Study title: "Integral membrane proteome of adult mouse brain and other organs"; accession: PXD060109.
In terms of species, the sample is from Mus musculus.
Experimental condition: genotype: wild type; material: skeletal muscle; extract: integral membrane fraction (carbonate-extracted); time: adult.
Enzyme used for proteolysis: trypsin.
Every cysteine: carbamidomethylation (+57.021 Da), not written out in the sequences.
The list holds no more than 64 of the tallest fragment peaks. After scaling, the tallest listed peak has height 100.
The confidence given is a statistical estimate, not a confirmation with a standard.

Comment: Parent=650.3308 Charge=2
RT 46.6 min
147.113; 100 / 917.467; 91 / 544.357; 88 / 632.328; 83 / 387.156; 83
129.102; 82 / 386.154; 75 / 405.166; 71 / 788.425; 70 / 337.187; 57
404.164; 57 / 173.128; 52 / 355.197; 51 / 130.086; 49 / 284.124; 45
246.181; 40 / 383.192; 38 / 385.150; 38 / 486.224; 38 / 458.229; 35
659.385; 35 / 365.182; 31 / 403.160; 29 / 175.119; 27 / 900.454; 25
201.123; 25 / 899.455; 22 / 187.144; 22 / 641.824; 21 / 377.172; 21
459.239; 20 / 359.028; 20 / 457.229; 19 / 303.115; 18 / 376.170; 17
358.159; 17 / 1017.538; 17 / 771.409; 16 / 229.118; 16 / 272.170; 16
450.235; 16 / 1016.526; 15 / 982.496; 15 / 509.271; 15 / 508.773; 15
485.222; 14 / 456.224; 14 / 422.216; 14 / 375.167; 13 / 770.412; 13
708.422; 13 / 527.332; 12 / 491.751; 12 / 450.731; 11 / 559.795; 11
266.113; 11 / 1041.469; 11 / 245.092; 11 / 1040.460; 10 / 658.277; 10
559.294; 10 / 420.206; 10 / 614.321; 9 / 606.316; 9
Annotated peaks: 147.113 is y1; 917.467 is y7; 544.357 is y4; 129.102 is y1-H2O; 788.425 is y6; 355.197 is a4; 130.086 is y1-NH3; 284.124 is b3; 383.192 is b4; 659.385 is y5; 365.182 is b4-H2O; 899.455 is y7-H2O; 641.824 is p-NH3++; 459.239 is y7++; 358.159 is internal-VEE; 1017.538 is y8 isotope; 450.235 is y7-H2O++; 1016.526 is y8; 509.271 is y8++ isotope; 508.773 is y8++; 770.412 is y6-H2O; 527.332 is y4-NH3; 559.795 is y9++ isotope; 266.113 is b3-H2O; 1041.469 is b9 isotope; 1040.460 is b9; 559.294 is y9++
Peptide matches:
- [Gln->pyro-Glu]-QATVEEDQRIK (very strong)
PTMs: cyclisation to pyroglutamate on the N-terminus | Theoretical neutral mass: 1298.6466 Da | Precursor mass error: +0.3 ppm